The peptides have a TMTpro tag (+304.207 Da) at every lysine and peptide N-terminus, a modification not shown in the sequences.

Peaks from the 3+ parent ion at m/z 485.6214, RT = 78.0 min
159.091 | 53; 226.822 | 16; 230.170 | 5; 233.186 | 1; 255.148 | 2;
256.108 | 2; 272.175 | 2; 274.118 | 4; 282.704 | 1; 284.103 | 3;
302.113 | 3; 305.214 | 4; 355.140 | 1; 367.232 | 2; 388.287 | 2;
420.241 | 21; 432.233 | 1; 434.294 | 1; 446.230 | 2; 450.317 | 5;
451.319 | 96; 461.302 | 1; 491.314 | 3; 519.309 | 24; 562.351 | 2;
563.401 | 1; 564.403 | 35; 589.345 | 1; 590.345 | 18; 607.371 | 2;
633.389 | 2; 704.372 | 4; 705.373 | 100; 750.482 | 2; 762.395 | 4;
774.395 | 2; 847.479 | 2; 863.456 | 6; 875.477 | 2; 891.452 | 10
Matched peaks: y1 451.319; y2 564.403; y2^2+ 282.704; y3 750.482; b1 420.241; b2 519.309; b3 590.345; b4 705.373; b5 891.452; y1-NH3 434.294; y3-NH3^2+ 367.232; a2 491.314; a3 562.351; a5 863.456; internal DW-CO 274.118; internal DW 302.113; imm(W) 159.091; cleaved tag 305.214
Call: DVADWLK
Match probability: 99%
Also possible: none found
PTMs: only the fixed ones | Elemental formula: C55[13C]14H109N11[15N]4O18 | Calculated monoisotopic mass: 1453.8426 Da | Error: -0.2 ppm | Share of listed intensity explained: 86% | Cleavages seen: 6 of 6 | Order not fixed by the main ion series: none

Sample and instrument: The enzyme used for digestion was trypsin. Mass spectrometer used: Orbitrap Fusion Lumos.